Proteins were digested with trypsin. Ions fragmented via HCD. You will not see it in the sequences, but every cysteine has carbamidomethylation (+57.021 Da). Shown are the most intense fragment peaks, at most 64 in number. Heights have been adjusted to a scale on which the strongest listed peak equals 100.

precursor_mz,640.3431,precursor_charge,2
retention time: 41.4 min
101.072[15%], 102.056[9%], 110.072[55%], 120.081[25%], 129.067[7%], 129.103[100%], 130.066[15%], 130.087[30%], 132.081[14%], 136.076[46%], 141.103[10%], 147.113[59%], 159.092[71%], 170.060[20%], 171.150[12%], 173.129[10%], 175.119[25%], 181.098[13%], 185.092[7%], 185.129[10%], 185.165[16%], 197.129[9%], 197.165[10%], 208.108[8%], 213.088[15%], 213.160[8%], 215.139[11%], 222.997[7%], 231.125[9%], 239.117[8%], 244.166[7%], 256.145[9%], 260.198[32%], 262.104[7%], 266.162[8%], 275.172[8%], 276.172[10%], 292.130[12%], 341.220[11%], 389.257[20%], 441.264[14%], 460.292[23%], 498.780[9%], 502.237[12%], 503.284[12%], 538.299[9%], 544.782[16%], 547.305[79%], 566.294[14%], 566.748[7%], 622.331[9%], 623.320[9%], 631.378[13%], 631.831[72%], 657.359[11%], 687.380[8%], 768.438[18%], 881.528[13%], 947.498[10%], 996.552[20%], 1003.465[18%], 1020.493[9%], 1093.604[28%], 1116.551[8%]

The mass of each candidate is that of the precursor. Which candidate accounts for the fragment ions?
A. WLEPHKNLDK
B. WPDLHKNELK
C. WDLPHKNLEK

B fits best. Tally of matched b and y ions: 3 for A, 12 for B and 6 for C.

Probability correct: 0.99
Peaks accounted for:
E immonium: 102.056
H immonium: 110.072
y1-H2O: 129.103
y1-NH3: 130.087
y1: 147.113
W immonium: 159.092
int PD-CO: 185.092
int PD: 213.088
a2: 256.145
y2: 260.198
int HK: 266.162
y7^2: 441.264
y8^2: 498.780
b8-NH3^2: 502.237
y4: 503.284
y9-H2O^2: 538.299
y9^2: 547.305
y5: 631.378
precursor-NH3^2: 631.831
y6: 768.438
y7: 881.528
y8: 996.552
b8-NH3: 1003.465
b8: 1020.493
y9: 1093.604
b9-NH3: 1116.551